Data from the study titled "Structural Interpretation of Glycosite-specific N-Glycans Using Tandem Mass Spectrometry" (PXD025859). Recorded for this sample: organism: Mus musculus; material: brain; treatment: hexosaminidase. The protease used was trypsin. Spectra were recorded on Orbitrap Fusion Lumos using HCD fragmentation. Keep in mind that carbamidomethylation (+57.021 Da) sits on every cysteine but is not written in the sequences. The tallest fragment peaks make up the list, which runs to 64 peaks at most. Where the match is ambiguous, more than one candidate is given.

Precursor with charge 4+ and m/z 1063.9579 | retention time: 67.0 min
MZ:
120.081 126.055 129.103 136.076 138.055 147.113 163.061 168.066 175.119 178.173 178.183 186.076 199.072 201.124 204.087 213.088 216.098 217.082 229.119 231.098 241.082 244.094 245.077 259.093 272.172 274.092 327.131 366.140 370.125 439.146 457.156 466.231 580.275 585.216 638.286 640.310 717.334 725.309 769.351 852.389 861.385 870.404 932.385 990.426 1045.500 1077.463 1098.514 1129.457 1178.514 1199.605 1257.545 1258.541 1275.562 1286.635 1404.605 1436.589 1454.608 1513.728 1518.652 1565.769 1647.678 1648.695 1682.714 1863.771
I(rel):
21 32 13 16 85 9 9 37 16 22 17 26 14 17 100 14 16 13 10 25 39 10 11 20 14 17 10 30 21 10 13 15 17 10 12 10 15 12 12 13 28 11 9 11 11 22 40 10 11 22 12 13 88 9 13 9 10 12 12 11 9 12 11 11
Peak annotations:
mz,ion
147.113,y1
466.231,y4
580.275,y5
717.334,y6
861.385,y8
990.426,y9
1077.463,y10
1178.514,y11
1275.562,y12
638.286,y12(2+)
1404.605,y13
1518.652,y14
1647.678,y15
1863.771,y17
932.385,y17(2+)
259.093,b2
129.103,y1-H2O
1257.545,y12-H2O
1258.541,y12-NH3
241.082,b2-H2O
370.125,b3-H2O
457.156,b4-H2O
585.216,b5-H2O
1454.608,b12-H2O
1682.714,b14-H2O
231.098,a2
199.072,ES-H2O internal
201.124,ID-CO internal
216.098,SQ internal
217.082,ES internal
229.119,ID internal
244.094,EN internal
245.077,DE internal
640.310,PLYHE internal
769.351,PLYHEE internal
120.081,imm F
136.076,imm Y
1648.695,y15 M+1
Top candidate: EEESQPLYHEETIDLGGDEFASEENEPTSEGSHNFGDK (90%)
Modified residues: none
Precursor mass error: +5.6 ppm
Intensity explained: 51%
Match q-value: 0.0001
Protein: Trafficking protein particle complex subunit 12 (Trappc12, Q8K2L8)
Residues: 32-69
Neutral mass: 4251.802 Da